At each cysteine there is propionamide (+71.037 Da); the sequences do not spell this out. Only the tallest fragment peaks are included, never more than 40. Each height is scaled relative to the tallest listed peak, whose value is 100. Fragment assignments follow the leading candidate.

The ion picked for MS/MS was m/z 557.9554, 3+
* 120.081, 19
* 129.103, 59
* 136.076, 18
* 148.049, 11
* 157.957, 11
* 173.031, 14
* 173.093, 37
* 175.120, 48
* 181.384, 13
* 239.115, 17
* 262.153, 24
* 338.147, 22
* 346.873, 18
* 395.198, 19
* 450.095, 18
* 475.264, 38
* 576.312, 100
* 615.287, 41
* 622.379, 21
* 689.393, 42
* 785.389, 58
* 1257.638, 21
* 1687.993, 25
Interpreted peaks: y1 +R 175.120, y2 +S 262.153, y4 +NV 475.264, y5 +T 576.312, y6 +L 689.393, b3 +AEH 338.147, a2 173.093
Top candidate: AEHEKLM[+15.9949]QLTNVSR
P(correct): 0.90
Chemical formula: C69H118N22O24S; Precursor error: +2.0 ppm; Explained intensity: 45%; Bond coverage: 6 of 13; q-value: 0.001; Taxon: Homo sapiens; Measured neutral mass: 1670.844 Da; Order not shown by the fragments: A1-H3, E4-Q8, N11-V12

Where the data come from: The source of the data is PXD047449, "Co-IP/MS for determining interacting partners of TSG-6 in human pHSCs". Biological source: Homo sapiens. The sample: material: primary hepatic stellate cells; treatment: recombinant His-tagged TSG-6; time: 2 h; extract: anti-His tag co-immunoprecipitation. Cleavage enzyme: trypsin. Acquisition details: instrument Orbitrap Fusion, fragmentation HCD.